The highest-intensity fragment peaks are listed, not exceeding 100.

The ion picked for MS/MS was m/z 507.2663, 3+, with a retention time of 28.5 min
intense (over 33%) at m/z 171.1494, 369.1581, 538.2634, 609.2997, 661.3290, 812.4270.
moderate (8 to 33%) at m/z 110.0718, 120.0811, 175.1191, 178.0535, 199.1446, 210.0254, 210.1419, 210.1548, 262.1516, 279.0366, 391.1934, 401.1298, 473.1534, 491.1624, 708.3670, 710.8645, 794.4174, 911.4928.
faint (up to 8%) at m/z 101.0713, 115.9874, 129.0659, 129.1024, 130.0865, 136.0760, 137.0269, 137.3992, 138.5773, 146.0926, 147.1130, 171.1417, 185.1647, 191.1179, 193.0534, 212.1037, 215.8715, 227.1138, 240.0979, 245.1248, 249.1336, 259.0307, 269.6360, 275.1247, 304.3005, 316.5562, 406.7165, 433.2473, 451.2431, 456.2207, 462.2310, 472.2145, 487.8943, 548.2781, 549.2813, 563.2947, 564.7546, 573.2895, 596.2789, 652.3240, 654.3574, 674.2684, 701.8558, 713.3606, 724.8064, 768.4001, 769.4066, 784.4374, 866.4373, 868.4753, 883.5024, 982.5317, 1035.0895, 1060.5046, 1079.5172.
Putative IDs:
1. VVSRPDGTVAFESR	0.99
Modified residues: none
Formula: C65H106N20O22
Explained intensity: 63%
From protein: Protein strawberry notch homolog 2 (SBNO2, Q9Y2G9)
Protein positions: 757-770
Order not shown by the fragments: S3-D6, G7-T8
Assignments: 120.0811 -> Imm-F, 171.1494 -> a2, 175.1191 -> y1, 199.1446 -> b2, 245.1248 -> y2-NH3, 262.1516 -> y2, 269.6360 -> y4++, 391.1934 -> y3, 406.7165 -> b8++, 456.2207 -> int SRPD, 538.2634 -> y4, 609.2997 -> y5, 652.3240 -> y12-H2O++, 654.3574 -> b6, 661.3290 -> y12++, 701.8558 -> y13-H2O++, 708.3670 -> y6, 710.8645 -> y13++, 784.4374 -> a8, 794.4174 -> b8-H2O, 812.4270 -> b8, 866.4373 -> y8, 883.5024 -> a9, 911.4928 -> b9, 982.5317 -> b10, 1060.5046 -> y10-H2O

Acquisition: The biological source of the sample is Homo sapiens. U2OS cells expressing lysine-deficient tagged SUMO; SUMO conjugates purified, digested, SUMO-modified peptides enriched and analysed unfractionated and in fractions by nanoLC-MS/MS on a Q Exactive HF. Recorded for this sample: strain: U2OS; material: cells; method: Q Exactive HF; fraction: F4. Cleaved with trypsin. Dissociation method: HCD.